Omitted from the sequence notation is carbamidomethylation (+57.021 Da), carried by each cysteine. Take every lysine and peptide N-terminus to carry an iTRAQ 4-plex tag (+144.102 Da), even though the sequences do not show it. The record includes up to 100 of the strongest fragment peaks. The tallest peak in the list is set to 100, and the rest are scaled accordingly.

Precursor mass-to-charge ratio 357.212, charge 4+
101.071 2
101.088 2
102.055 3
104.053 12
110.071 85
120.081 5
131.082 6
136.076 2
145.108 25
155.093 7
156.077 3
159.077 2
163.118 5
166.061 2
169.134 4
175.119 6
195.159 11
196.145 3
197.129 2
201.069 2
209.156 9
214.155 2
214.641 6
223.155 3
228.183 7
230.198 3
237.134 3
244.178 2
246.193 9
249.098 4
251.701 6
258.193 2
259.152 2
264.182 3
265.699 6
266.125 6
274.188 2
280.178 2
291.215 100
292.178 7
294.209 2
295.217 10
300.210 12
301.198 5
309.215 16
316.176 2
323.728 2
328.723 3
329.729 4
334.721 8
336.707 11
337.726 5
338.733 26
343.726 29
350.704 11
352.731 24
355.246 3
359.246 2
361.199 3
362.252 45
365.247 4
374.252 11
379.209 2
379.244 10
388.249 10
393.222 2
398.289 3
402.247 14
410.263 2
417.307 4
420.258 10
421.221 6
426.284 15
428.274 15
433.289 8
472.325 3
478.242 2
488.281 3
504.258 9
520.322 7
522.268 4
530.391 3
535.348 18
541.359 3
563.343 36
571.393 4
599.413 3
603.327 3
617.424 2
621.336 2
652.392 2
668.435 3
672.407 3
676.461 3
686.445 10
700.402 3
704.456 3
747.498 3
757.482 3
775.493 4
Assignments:
291.22	y1
362.25	y2
343.73	b4-H2O++
145.11	cleaved tag
352.73	b4++
309.22	b3++
300.21	b3-H2O++
104.05	imm(M)
388.25	b5++
379.24	b5-H2O++
686.45	b4-H2O
209.16	b1++
433.29	y3
520.32	y4
265.70	b2++
775.49	b5
417.31	b1
757.48	b5-H2O
599.41	b3-H2O
704.46	b4
676.46	a4
747.50	a5
530.39	b2
488.28	b7-H2O++
274.19	y1-NH3
617.42	b3
Possible peptides:
- KLSSAMSAAK: probable
Theoretical neutral mass: 1424.8387 Da | Protein's organism: Mus musculus | Neutral mass: 1424.819 Da

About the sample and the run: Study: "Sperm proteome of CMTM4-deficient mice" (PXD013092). The sample under study is from Mus musculus. Protease used: trypsin. These spectra were measured on Q Exactive.